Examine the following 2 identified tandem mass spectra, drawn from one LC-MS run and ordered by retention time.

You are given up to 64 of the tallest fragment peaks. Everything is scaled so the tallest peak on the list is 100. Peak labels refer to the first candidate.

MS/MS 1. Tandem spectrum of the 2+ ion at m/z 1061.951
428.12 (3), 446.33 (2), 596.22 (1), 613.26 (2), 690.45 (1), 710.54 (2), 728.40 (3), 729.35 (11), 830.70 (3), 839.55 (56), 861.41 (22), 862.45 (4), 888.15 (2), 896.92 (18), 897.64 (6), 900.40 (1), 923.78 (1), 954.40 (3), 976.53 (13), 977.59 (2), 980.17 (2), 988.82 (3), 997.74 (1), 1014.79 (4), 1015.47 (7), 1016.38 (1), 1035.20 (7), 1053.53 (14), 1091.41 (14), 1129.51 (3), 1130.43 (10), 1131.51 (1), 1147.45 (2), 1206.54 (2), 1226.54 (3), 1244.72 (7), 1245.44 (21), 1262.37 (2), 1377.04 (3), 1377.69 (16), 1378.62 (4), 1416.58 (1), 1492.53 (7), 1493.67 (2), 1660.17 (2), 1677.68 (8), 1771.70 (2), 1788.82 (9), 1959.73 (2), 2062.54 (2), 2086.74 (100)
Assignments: 613.26 [b6-H2O]; 690.45 [y6]; 728.40 [b7-H2O]; 729.35 [b7-NH3]; 839.55 [y16^2 or b16^2]; 861.41 [y8]; 862.45 [y8 13C]; 896.92 [y17^2]; 900.40 [b9-NH3]; 954.40 [y18^2]; 976.53 [y9]; 977.59 [y9 13C]; 1015.47 [b10-NH3]; 1016.38 [b10-NH3 13C]; 1091.41 [y10]; 1129.51 [b11-H2O]; 1130.43 [b11-NH3]; 1131.51 [b11-NH3 13C]; 1147.45 [b11]; 1206.54 [y11]; 1245.44 [b12-NH3]; 1262.37 [b12]; 1377.69 [y13]; 1378.62 [y13 13C]; 1492.53 [y14]; 1493.67 [y14 13C]; 1788.82 [b17-H2O]; 1959.73 [b19-NH3]
Candidate: QSDDGKDGNDDN[Deamidated]GNMLEGLK
How sure: 98%
Cleavages seen: 9 of 19
Protein's organism: Trichonephila clavipes
Measured neutral mass: 2121.887 Da

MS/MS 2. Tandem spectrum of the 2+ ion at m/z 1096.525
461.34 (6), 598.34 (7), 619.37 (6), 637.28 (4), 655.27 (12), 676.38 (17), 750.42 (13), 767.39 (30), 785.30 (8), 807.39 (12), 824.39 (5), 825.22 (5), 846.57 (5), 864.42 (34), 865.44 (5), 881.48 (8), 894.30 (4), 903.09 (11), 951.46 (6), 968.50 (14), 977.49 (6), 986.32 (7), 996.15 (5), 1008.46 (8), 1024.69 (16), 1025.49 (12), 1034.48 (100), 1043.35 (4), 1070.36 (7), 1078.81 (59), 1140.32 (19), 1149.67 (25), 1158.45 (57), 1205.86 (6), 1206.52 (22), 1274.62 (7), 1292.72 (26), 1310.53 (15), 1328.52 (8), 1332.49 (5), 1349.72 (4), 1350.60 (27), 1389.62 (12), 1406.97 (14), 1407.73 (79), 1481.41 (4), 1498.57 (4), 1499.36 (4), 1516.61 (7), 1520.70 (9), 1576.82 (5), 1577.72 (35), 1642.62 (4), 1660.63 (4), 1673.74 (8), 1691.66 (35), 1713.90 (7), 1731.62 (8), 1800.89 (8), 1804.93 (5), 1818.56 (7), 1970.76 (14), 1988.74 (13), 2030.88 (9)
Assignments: 461.34 [y5]; 598.34 [b6-NH3]; 619.37 [y7]; 655.27 [b7-NH3]; 676.38 [y8]; 767.39 [b8-H2O]; 785.30 [b8]; 807.39 [y9]; 824.39 [b9-H2O]; 825.22 [b9-NH3]; 864.42 [y10]; 865.44 [y10 13C]; 881.48 [b10-H2O]; 903.09 [y21^2]; 968.50 [b11-H2O]; 977.49 [y11]; 986.32 [b11]; 996.15 [y22^2]; 1024.69 [y23^2]; 1034.48 [y12]; 1043.35 [b12]; 1140.32 [b13-H2O]; 1149.67 [y13]; 1158.45 [b13]; 1206.52 [y14]; 1310.53 [b15-H2O]; 1328.52 [b15]; 1332.49 [y16-H2O]; 1350.60 [y16]; 1389.62 [y17-H2O]; 1407.73 [y17]; 1498.57 [b17-H2O]; 1516.61 [b17]; 1520.70 [y18]; 1577.72 [y19]; 1642.62 [b19-H2O]; 1660.63 [b19]; 1673.74 [y20-H2O]; 1691.66 [y20]; 1731.62 [b20]; 1800.89 [b21-H2O]; 1804.93 [y21]; 1970.76 [b23-H2O]; 1988.74 [b23]; 2030.88 [y23-NH3]
Candidate: GSGWLNGLGGSGN[Deamidated]GLGMGSASGLGK
How sure: 99%
Cleavages seen: 19 of 24
Protein's organism: Trichonephila clavipes
Measured neutral mass: 2191.035 Da

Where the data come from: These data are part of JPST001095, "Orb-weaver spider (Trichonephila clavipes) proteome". The analysed material came from Trichonephila clavipes. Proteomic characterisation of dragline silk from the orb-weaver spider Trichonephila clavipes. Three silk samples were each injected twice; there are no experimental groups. Sample details: material: dragline silk. Proteins were proteolysed with trypsin. The data come from LTQ Orbitrap. Fragment tolerance: 0.5 m/z.